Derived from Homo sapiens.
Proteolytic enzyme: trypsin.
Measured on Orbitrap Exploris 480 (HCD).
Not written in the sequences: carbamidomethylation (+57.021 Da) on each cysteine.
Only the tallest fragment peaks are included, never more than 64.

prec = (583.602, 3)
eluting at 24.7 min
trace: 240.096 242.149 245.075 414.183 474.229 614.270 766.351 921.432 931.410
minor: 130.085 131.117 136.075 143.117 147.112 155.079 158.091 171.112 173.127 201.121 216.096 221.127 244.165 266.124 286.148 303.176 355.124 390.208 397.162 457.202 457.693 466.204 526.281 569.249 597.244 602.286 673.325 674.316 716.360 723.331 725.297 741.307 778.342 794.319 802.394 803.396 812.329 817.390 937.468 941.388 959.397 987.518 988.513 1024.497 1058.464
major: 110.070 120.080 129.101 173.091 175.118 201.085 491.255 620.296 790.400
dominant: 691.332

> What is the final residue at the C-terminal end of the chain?
Arginine [R].

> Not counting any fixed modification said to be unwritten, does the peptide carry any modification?
The answer is no.

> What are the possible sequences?
AEQMHQSFVAETSQR
Estimated probability: 99%
Other contenders: none in contention

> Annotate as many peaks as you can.
immonium H 110.07, immonium F 120.08, internal VA-CO 143.12, y1-NH3 158.09, internal VA 171.11, a2 173.09, y1 175.12, b2 201.09, internal QS 216.10, internal HQ 266.12, y2-NH3 286.15, y2 303.18, y3 390.21, internal QMH 397.16, y4-NH3 474.23, y4 491.26, a5 569.25, b5 597.24, y5-H2O 602.29, y5 620.30, y6-H2O 673.33, y6 691.33, b6 725.30, y13-NH3++ 766.35, y7 790.40, b7-H2O 794.32, b7 812.33, y8 937.47, b8-H2O 941.39, b8 959.40, y9 1024.50, b9 1058.46

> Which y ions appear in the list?
y1, y2, y3, y4, y5, y6, y7, y8 and y9.

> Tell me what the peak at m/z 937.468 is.
The ion y8 accounts for m/z 937.468: the last 8 residues (FVAETSQR), charge 1+.

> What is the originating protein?
Centromere protein F (CENPF, P49454), residues 870 to 884.

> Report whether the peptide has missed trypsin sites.
None present.